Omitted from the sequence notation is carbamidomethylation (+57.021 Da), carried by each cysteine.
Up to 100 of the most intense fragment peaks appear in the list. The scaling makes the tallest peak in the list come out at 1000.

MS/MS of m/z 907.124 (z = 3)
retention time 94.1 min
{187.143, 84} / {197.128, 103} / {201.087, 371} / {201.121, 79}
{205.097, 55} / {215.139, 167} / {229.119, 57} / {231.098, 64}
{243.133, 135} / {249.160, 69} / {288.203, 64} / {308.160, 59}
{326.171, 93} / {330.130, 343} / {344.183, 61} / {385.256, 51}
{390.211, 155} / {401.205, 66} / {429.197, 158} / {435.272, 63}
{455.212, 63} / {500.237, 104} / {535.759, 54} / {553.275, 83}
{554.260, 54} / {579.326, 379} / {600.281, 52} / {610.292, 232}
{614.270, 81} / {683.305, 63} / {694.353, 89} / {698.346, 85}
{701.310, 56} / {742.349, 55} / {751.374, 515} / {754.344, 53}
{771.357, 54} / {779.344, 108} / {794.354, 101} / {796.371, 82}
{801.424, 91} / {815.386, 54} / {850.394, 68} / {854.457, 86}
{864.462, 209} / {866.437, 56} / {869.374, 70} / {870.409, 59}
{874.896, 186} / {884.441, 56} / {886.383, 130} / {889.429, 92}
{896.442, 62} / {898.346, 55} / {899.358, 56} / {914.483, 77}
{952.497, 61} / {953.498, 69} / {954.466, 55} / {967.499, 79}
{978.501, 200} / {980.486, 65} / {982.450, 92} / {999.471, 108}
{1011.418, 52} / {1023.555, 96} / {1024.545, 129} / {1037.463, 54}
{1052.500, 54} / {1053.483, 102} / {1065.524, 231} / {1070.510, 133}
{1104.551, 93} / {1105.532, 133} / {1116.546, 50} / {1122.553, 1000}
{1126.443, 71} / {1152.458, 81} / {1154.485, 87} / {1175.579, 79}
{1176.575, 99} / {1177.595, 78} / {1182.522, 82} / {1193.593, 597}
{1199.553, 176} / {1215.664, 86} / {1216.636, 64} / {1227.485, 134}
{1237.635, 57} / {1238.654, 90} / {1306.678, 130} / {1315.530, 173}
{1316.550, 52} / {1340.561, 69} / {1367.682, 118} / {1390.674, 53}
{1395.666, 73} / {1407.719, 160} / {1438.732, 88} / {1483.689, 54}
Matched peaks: int(IT-28) 187.143, int(IT-18) 197.128, b2 201.087, int(IT) 215.139, int(EV) 229.119, int(EI) 243.133, y2 288.203, int(EIT-18) 326.171, b3 330.130, int(EIT) 344.183, a4 401.205, b4 429.197, y3 435.272, b5 500.237, y5 579.326, b7-18 683.305, y6 694.353, b7 701.310, y7 751.374, y8 864.462, b9 886.383, y9 978.501, b10-17 982.450, b10 999.471, b11-18 1052.500, b11-17 1053.483, y10 1065.524, b11 1070.510, y11-18 1104.551, y11-17 1105.532, y11 1122.553, y12-18 1175.579, y12-17 1176.575, b12-17 1182.522, y12 1193.593, b12 1199.553, y13 1306.678, b14-18 1395.666, y14 1407.719
Leading candidate: AEEVANSNALAEITLAGSNLGN[+0.9840]GSFLR
P(correct): 0.99
PTMs: deamidation on N22; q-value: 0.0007; Source protein: N/a (Copine, D7FXN0); Observed mass: 2718.350 Da

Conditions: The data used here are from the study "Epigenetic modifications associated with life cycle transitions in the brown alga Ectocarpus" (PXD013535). Organism(s): Ectocarpus siliculosus. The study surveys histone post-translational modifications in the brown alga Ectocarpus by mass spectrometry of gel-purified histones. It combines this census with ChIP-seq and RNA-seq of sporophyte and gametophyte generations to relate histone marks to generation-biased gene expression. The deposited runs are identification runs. Sample details: strain: Ec32; material: histones from isolated nuclei; extract: acid-extracted histones, SDS-PAGE gel band, protease digest. Digested with trypsin. Fragmentation by HCD; spectra measured on Q Exactive HF-X.